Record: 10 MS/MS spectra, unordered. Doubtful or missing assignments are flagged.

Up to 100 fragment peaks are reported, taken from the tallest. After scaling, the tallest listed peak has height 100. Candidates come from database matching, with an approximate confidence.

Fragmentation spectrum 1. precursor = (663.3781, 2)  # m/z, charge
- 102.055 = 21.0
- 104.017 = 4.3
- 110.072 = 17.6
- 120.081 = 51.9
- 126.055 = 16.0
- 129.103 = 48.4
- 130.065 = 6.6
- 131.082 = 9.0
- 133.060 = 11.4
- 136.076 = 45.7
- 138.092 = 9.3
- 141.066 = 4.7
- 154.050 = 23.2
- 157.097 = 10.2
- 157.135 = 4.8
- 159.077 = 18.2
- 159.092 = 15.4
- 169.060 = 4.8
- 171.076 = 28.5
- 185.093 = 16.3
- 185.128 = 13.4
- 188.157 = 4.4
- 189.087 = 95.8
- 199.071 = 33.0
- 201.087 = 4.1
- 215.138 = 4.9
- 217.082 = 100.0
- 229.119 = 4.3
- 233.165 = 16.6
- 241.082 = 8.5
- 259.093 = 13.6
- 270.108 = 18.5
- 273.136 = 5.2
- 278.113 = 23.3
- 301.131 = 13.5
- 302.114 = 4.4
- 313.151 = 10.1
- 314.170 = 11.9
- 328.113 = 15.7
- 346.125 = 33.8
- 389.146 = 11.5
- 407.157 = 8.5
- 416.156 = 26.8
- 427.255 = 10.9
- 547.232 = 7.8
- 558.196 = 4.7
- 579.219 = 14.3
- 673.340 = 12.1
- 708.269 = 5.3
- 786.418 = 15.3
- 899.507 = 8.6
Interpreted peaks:
673.340,y5
786.418,y6
899.507,y7
185.128,b2
314.170,b3
427.255,b4
157.135,a2
102.055,imm E
Match: LAELIIQNQQR (very likely, 90%)
Molecular formula: C57H100N18O18
Intensity explained: 11%
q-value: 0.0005

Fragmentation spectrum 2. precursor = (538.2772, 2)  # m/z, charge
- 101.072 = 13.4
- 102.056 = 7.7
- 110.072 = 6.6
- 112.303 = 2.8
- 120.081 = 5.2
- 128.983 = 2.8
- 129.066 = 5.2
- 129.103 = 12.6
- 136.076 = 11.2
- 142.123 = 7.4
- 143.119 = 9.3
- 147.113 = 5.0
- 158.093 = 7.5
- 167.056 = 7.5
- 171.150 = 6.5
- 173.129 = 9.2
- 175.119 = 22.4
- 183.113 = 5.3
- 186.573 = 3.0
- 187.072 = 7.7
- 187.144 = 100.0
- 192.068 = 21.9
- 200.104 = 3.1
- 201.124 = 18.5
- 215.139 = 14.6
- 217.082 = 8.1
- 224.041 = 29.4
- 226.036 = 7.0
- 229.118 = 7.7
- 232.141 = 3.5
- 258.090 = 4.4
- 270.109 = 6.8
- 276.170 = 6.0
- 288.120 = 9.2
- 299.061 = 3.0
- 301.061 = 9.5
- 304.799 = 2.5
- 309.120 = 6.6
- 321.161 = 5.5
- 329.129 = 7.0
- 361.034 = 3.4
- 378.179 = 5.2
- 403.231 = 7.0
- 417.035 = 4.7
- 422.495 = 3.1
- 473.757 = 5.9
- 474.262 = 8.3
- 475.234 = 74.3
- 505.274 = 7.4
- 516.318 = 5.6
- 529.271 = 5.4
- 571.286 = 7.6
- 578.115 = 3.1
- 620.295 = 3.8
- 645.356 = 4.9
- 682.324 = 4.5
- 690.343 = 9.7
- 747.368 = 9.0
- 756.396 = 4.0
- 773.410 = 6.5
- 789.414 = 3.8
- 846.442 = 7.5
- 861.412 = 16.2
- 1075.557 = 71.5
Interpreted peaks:
147.113,y1
321.161,y2
378.179,y3
475.234,y4
861.412,y8
215.139,b2
129.103,y1-H2O
187.144,a2
529.271,parent-H2O 2+
270.109,internal SEA-H2O
288.120,internal SEA
329.129,internal PGC[+71.0371]
102.056,imm E
Match: TISEAVPGC[+71.0371]K (very likely, 90%)

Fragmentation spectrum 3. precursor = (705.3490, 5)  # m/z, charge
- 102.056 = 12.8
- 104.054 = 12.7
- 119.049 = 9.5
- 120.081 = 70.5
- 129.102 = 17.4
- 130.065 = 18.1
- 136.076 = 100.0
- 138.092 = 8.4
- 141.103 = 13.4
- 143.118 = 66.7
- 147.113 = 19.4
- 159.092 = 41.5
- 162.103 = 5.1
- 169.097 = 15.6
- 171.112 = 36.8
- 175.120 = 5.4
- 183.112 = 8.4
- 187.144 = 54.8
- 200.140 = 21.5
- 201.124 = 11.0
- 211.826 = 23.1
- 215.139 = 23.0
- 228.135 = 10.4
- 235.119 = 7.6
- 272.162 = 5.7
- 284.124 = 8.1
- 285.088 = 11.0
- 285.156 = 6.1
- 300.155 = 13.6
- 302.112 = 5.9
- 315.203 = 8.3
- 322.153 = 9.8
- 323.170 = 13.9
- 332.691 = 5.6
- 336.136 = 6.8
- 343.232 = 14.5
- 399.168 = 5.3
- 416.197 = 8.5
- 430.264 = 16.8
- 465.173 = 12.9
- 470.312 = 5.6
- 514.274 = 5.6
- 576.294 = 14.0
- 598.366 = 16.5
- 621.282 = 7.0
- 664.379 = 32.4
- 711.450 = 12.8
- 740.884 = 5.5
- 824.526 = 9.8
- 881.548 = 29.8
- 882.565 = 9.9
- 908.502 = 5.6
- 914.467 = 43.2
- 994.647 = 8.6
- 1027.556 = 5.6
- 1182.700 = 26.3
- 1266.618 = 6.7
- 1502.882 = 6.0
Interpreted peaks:
147.113,y1
343.232,y3
430.264,y4
664.379,y6
332.691,y6 2+
914.467,y8
1027.556,y9
514.274,y9 2+
171.112,b2
300.155,b3
129.102,y1-H2O
143.118,a2
272.162,a3
141.103,internal PA-CO
169.097,internal PA
183.112,internal IS-H2O
200.140,internal LN-CO
201.124,internal IS
228.135,internal LN
235.119,internal PH
284.124,internal DPA
302.112,internal WD
322.153,internal PHS
336.136,internal FMG
465.173,internal YWD
102.056,imm E
104.054,imm M
120.081,imm F
136.076,imm Y
159.092,imm W
Match: GLEFMGVYWDPALNNVRGEEAFISYPHSPVK (very likely, 90%)
Molecular formula: C163H236N40O46S
Intensity explained: 64%
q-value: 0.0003

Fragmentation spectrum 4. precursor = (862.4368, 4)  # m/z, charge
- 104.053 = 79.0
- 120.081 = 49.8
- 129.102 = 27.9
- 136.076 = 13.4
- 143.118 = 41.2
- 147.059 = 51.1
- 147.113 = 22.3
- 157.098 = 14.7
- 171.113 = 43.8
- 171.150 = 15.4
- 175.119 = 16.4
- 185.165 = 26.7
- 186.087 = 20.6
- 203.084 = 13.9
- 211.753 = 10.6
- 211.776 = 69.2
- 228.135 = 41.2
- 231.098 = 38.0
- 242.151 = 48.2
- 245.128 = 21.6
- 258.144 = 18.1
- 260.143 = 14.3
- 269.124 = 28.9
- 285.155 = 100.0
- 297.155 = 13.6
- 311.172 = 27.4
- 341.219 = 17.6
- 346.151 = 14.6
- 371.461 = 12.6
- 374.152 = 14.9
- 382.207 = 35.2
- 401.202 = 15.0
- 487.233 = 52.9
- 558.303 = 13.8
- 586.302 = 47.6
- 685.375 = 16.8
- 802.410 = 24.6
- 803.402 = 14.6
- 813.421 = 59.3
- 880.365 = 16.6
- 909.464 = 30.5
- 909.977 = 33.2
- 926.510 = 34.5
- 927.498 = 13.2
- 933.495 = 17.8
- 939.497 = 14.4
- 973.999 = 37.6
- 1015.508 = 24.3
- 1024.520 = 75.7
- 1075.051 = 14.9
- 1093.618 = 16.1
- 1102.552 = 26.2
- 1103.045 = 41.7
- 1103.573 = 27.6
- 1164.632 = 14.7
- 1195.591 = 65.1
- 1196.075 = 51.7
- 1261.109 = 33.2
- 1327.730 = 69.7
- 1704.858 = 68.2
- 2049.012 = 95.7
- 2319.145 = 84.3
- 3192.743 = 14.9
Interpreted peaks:
147.113,y1
939.497,y8
802.410,y14 2+
1704.858,y15
909.464,y16 2+
973.999,y17 2+
1024.520,y18 2+
1102.552,y20 2+
2319.145,y21
1195.591,y22 2+
1261.109,y23 2+
374.152,b4
487.233,b5
586.302,b6
685.375,b7
813.421,b9
926.510,b10
129.102,y1-H2O
258.144,y2-H2O
1015.508,y18-H2O 2+
558.303,a6
228.135,internal VAG
242.151,internal AGL
341.219,internal VAGL
401.202,internal EITG
104.053,imm M
136.076,imm Y
1103.045,y20 2+ isotope
Match: AGAC[+71.0371]LVVAGLMADGVTEITGLEHIDRGYSSLEK (very likely, 90%)

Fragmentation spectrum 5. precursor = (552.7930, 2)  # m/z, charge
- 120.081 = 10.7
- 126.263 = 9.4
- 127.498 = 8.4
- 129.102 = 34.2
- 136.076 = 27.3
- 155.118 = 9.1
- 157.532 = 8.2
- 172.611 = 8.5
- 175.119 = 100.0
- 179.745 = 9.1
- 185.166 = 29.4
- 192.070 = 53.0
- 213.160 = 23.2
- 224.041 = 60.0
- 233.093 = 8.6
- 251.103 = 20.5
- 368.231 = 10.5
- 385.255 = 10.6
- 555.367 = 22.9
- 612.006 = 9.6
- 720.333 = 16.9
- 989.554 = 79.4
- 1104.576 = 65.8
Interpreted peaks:
175.119,y1
385.255,y3
555.367,y5
989.554,y8
720.333,b6
368.231,y3-NH3
251.103,a2
1104.576,parent
136.076,imm Y
Match: DYRDGLPLR (near certain, 99%)
Molecular formula: C48H77N15O15
Intensity explained: 56%
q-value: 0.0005

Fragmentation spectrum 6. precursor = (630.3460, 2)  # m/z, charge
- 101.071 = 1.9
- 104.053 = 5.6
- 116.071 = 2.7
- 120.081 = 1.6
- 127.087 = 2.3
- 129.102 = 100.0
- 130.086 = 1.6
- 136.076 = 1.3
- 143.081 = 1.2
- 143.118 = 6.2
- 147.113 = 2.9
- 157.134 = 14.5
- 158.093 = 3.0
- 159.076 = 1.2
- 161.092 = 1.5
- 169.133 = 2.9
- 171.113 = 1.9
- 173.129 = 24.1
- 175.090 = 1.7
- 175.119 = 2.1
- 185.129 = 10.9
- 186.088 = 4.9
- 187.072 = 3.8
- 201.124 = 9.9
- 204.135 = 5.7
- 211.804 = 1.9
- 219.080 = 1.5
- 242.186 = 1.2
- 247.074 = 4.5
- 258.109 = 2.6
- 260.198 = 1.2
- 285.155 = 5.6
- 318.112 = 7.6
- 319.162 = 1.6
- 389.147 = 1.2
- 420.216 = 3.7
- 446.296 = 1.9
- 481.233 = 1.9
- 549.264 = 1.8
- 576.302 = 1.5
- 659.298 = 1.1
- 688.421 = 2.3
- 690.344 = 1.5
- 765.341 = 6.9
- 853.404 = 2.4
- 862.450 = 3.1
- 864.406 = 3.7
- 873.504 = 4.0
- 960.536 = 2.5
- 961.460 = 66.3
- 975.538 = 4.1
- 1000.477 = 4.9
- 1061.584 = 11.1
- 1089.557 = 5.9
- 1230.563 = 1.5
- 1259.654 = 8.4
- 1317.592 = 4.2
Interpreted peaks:
147.113,y1
420.216,y4
862.450,y8
975.538,y9
186.088,b2
285.155,b3
129.102,y1-H2O
130.086,y1-NH3
158.093,a2
Match: NAVITLEVSGEK (very likely, 90%)
Molecular formula: C54H94N14O20
Intensity explained: 33%
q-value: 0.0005

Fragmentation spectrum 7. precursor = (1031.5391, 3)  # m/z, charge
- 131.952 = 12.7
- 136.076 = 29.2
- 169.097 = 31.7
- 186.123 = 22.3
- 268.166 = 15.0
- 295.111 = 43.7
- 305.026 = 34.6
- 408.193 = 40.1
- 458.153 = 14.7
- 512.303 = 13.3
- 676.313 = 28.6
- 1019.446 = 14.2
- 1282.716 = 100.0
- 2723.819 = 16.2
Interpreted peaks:
676.313,y6
1282.716,y12
295.111,b2
408.193,b3
169.097,internal PA
268.166,internal VPA
136.076,imm Y
Match: MYILNQLGQANTSYNVPAVLLLEGEVDK (toss-up, 60%)

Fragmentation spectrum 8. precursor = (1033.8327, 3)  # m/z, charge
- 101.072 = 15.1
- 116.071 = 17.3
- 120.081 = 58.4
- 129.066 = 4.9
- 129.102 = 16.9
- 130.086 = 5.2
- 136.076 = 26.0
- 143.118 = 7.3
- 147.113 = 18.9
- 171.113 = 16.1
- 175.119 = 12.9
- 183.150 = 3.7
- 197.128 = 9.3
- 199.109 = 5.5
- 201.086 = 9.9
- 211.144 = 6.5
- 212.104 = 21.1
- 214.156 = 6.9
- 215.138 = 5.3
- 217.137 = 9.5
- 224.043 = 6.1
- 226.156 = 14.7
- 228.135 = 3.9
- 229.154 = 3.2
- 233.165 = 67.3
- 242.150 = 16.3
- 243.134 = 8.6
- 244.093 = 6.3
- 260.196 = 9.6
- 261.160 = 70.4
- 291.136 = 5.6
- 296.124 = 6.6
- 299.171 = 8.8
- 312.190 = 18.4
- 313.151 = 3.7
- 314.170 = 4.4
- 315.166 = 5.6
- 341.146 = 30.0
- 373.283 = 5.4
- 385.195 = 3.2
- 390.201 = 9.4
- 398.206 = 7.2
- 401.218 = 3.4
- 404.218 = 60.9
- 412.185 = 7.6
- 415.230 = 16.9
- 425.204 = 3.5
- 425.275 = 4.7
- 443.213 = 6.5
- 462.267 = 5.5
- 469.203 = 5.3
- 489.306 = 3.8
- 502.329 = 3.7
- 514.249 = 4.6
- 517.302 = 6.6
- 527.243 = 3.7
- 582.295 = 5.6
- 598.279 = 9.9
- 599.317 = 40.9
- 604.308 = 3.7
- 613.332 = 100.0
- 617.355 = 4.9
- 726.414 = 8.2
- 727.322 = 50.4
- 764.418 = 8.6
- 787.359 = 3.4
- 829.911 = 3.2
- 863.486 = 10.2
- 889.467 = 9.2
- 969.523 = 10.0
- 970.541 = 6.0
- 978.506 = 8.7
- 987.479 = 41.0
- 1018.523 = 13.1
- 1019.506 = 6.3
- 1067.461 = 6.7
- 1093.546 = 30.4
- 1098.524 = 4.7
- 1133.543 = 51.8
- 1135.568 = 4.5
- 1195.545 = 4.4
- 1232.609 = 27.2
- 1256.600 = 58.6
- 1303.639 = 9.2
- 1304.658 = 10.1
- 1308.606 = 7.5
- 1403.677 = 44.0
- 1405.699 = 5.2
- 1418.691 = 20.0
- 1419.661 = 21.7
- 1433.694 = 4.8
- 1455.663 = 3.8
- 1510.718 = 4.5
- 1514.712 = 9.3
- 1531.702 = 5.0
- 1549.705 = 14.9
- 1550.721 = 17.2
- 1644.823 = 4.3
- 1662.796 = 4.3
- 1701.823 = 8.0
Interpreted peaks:
147.113,y1
260.196,y2
373.283,y3
502.329,y4
617.355,y5
764.418,y6
863.486,y7
978.506,y8
1093.546,y9
1256.600,y10
1403.677,y11
1531.702,y12
1644.823,y13
1701.823,y14
261.160,b2
987.479,b9
1455.663,b14
129.102,y1-H2O
130.086,y1-NH3
1514.712,y12-NH3
385.195,b7-H2O 2+
1550.721,b15-H2O
233.165,a2
242.150,internal AGL
299.171,internal GLQ
341.146,internal EPN
398.206,internal PKGD
412.185,internal AEPN
469.203,internal PNEAG
527.243,internal PKGDE
101.072,imm Q
120.081,imm F
136.076,imm Y
Match: IFPKGDEAEPNEAGLQFYDDVFDELLK (near certain, 99%)
Molecular formula: C142H207N31O47
Intensity explained: 44%
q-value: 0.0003

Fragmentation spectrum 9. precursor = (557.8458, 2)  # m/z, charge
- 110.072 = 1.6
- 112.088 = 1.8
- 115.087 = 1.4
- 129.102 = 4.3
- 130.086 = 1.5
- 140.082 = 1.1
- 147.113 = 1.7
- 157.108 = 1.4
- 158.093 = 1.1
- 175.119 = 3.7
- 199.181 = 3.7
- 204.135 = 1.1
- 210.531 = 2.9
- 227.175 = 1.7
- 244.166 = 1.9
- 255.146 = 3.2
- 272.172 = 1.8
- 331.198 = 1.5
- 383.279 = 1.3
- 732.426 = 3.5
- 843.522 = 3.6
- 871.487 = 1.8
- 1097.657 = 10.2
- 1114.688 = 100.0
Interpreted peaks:
175.119,y1
272.172,y2
732.426,y7
227.175,b2
383.279,b3
843.522,b8
157.108,y1-H2O
158.093,y1-NH3
255.146,y2-NH3
871.487,y8-NH3
199.181,a2
1114.688,parent
112.088,imm R-NH3
Match: ILRGGAFKPR (very likely, 90%)
Molecular formula: C51H87N17O11
Intensity explained: 81%
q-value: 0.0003

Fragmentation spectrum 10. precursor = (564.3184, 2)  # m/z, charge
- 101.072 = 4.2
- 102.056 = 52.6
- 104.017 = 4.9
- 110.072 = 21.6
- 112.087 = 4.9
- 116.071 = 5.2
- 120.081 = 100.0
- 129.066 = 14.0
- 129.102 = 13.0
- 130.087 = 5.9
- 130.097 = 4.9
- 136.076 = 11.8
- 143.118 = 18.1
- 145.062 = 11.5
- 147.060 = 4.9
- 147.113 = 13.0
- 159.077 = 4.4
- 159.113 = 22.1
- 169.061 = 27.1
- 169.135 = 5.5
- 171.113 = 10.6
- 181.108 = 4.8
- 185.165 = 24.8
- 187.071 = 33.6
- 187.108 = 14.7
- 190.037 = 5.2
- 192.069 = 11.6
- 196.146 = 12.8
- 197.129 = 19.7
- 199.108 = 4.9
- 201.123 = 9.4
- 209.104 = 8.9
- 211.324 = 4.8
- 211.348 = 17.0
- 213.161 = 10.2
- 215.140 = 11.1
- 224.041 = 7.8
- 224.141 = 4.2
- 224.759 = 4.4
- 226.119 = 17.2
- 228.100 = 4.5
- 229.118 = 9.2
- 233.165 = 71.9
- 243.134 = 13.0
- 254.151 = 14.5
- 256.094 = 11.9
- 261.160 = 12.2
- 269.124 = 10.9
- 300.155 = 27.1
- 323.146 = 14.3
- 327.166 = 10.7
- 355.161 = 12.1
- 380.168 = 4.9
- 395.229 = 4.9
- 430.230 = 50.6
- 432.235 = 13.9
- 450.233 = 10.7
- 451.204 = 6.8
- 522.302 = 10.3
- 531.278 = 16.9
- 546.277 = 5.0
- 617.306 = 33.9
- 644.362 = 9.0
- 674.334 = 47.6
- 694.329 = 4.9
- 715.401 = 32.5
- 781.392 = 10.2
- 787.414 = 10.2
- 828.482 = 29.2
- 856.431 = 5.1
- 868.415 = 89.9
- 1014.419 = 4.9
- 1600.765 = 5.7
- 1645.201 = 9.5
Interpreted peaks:
147.113,y1
430.230,y4
531.278,y5
644.362,y6
715.401,y7
828.482,y8
187.071,b2
300.155,b3
129.102,y1-H2O
130.087,y1-NH3
169.061,b2-H2O
395.229,b4-H2O
102.056,a1
159.077,a2
Match: EGIIAITPGEK (near certain, 99%)
Molecular formula: C50H86N12O17
Intensity explained: 26%
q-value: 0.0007

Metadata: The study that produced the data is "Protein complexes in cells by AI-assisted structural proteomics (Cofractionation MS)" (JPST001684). Sample: Bacillus subtilis subsp. subtilis str. 168. The study maps protein–protein interactions in Bacillus subtilis by combining in-cell crosslinking MS, co-fractionation MS and AlphaFold-Multimer structure prediction. In this co-fractionation dataset, lysates of cells crosslinked in vivo with DSSO and of untreated cells (three replicates each) were separated by size exclusion chromatography and fractions analysed by label-free LC-MS/MS to compare co-elution profiles. The digest was prepared with trypsin. Analysis was carried out on Q Exactive.